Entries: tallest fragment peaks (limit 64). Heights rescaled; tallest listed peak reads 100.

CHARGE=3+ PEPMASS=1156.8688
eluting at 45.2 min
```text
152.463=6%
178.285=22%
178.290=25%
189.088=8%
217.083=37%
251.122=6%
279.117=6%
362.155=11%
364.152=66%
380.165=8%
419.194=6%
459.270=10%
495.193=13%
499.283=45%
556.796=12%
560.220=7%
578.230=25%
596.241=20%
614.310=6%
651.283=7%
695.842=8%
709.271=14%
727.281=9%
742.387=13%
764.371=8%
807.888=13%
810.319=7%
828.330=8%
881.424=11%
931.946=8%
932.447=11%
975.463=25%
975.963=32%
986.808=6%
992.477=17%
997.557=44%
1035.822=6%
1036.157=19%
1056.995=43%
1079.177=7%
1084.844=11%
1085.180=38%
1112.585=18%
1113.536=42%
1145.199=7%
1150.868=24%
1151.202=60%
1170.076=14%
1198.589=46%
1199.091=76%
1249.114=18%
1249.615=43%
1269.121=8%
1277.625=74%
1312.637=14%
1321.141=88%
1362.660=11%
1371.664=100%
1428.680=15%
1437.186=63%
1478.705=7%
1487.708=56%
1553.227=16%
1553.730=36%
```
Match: SEFMTMTSGTGLLYSTFSHYDDVRPGEVGQR [very high]
Mods: none
Matched intensity: 93%
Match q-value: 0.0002
Source protein: Large ribosomal subunit assembly factor BipA (bipA, P0A3B3)
Location: 453-483
Protein's organism: Escherichia coli
Measured neutral mass: 3467.585 Da
Order not shown by the fragments: S1-E2, V23-R24, P25-E27, V28-R31
Peak labels:
189.088 → a2
217.083 → b2
251.122 → int(FM-28)
279.117 → int(FM)
362.155 → int(FMT-18)
364.152 → b3
380.165 → int(FMT)
459.270 → y4
495.193 → b4
499.283 → y9^2
556.796 → y10^2
578.230 → b5-18
596.241 → b5
614.310 → y11^2
695.842 → y12^2
709.271 → b6-18
727.281 → b6
742.387 → y7
764.371 → y13^2
807.888 → y14^2
810.319 → b7-18
828.330 → b7
881.424 → y15^2
931.946 → y16^2
932.447 → y16^2 13C
975.463 → y17^2
975.963 → y17^2 13C
997.557 → y9
1035.822 → y28^3
1036.157 → y28^3 13C
1056.995 → y18^2
1084.844 → y29^3
1085.180 → y29^3 13C
1112.585 → y10
1113.536 → y19^2
1150.868 → prec-18^3
1151.202 → prec-17^3
1170.076 → y20^2
1198.589 → y21^2
1199.091 → y21^2 13C
1249.114 → y22^2
1249.615 → y22^2 13C
1269.121 → y23-17^2
1277.625 → y23^2
1312.637 → y24-17^2
1321.141 → y24^2
1362.660 → y25-18^2
1371.664 → y25^2
1428.680 → y26-17^2
1437.186 → y26^2
1478.705 → y27-18^2
1487.708 → y27^2
1553.227 → y28^2
1553.730 → y28^2 13C

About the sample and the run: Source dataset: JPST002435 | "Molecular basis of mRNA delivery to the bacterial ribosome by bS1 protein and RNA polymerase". The sample derives from Escherichia coli. Sample conditions: fraction: peptide SEC fraction 6. Protein digestion was performed with trypsin. How were the spectra acquired? On Orbitrap Fusion Lumos, using HCD.